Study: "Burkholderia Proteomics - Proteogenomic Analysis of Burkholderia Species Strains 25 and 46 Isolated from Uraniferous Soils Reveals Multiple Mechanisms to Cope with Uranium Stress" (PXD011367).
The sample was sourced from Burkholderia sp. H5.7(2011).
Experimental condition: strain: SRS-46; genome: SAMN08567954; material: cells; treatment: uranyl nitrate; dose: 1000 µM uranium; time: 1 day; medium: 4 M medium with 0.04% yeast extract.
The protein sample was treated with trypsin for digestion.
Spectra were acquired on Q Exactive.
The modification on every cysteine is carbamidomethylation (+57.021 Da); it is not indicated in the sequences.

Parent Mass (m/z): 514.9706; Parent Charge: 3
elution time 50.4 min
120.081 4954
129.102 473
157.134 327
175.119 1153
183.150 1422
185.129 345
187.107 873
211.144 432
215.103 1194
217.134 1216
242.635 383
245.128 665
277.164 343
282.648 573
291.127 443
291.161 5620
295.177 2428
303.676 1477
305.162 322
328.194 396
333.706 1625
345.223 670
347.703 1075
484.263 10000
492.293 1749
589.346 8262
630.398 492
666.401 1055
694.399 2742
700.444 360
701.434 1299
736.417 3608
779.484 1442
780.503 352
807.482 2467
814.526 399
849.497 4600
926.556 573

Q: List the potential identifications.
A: VRGGNPLLFPFLGR
Estimated confidence: very strong
Could also be: n/a

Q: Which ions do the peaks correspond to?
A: b5 = 484.263, y5 = 589.346, b6(2+) = 291.161, b2-17(2+) = 120.081, y7 = 849.497, y6 = 736.417, b7 = 694.399, b8 = 807.482, y5(2+) = 295.177, y4 = 492.293, a8 = 779.484, int PL-28 = 183.150, int FP-28 = 217.134, y1 = 175.119, b7(2+) = 347.703, a7 = 666.401, y3 = 345.223, int FP = 245.128, b6-17(2+) = 282.648, int PL = 211.144, y3-17 = 328.194, b5(2+) = 242.635

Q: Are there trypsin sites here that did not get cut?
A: 1 in total, after R2.

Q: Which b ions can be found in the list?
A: b5, b6, b7 and b8.